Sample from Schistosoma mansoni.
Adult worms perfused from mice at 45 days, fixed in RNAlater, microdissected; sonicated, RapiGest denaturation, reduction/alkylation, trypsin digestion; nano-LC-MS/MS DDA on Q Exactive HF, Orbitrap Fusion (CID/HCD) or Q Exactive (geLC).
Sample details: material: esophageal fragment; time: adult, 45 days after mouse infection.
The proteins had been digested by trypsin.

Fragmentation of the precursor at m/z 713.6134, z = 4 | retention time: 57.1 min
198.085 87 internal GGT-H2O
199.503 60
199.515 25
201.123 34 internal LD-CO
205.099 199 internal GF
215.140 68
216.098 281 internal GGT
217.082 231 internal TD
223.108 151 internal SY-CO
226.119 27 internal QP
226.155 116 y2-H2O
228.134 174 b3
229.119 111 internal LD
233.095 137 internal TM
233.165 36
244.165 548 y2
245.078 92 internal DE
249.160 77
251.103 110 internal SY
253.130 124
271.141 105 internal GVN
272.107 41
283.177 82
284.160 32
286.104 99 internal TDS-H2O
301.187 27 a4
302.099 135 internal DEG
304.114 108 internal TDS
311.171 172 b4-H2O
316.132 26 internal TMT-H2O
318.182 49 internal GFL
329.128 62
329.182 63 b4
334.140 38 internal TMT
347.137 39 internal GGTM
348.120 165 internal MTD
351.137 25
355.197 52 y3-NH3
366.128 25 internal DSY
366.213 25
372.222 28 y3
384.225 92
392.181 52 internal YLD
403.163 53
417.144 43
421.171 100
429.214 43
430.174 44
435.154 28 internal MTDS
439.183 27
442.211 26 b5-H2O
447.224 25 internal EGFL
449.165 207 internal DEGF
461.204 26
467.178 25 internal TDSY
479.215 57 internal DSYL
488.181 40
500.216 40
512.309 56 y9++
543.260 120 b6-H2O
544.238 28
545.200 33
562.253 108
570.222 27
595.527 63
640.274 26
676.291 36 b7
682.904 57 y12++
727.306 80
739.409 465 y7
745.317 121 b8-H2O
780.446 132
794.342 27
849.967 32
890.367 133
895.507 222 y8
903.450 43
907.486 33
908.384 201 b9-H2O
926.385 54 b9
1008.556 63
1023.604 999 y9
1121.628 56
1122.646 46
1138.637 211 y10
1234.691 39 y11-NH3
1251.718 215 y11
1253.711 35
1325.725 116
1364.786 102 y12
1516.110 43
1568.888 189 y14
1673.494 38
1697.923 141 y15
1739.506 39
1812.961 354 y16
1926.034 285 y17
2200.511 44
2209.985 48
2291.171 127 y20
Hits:
1. LGGTMTDSYLDEGFLLDKRPGVNQPK - 0.99
Chemical formula: C125H199N33O41S
Calculated monoisotopic mass: 2850.4222 Da
Intensity explained: 76%
Neutral mass: 2850.424 Da
Order not shown by the fragments: L1-G3, M5-T6, S8-Y9, G13-F14, P20-N23, P25-K26